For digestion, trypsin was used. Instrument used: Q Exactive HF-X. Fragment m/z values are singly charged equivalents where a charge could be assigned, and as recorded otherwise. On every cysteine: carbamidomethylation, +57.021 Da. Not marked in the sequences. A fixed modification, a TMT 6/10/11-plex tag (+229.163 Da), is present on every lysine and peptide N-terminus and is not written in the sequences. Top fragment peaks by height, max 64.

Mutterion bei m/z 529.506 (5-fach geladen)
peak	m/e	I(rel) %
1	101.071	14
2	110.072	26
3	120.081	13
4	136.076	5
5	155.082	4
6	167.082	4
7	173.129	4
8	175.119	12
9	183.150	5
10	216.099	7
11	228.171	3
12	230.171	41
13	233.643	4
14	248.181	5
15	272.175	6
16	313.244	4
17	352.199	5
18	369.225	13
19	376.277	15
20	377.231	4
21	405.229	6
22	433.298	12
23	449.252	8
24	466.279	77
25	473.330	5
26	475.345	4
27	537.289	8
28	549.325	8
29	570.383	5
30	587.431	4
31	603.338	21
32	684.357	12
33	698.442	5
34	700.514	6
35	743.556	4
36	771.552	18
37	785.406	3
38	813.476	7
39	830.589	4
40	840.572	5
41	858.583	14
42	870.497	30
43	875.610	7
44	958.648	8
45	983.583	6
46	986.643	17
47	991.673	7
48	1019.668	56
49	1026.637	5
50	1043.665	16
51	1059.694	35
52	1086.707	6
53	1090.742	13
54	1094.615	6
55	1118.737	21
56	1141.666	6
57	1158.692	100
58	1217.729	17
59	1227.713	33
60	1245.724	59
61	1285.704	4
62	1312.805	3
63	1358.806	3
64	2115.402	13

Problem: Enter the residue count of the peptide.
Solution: 21 residues long.

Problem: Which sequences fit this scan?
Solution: KLASQGDSISSQLGPIHPPPR (almost certain)

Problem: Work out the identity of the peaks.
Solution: Imm-Q (101.071) | Imm-H (110.072) | internal GP (155.082) | y1 (175.119) | internal SQ (216.099) | whole tag (230.171) | y4++ (233.643) | y2 (272.175) | y3-NH3 (352.199) | y3 (369.225) | y4-NH3 (449.252) | y4 (466.279) | b1 (587.431) | y5 (603.338) | b2 (700.514) | a3 (743.556) | b3 (771.552) | y7 (813.476) | a4 (830.589) | b4-H2O (840.572) | b4 (858.583) | y8 (870.497) | a5 (958.648) | y9 (983.583) | b5 (986.643) | b6-NH3 (1026.637) | b6 (1043.665) | y10-NH3 (1094.615) | b7-NH3 (1141.666) | b7 (1158.692) | a8 (1217.729) | b8-H2O (1227.713) | b8 (1245.724) | y12 (1285.704) | b9 (1358.806)

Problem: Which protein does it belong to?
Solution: Far upstream element-binding protein 2 (KHSRP, Q92945), residues 122 to 142.

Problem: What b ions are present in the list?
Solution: b1, b2, b3, b4, b5, b6, b7, b8 and b9.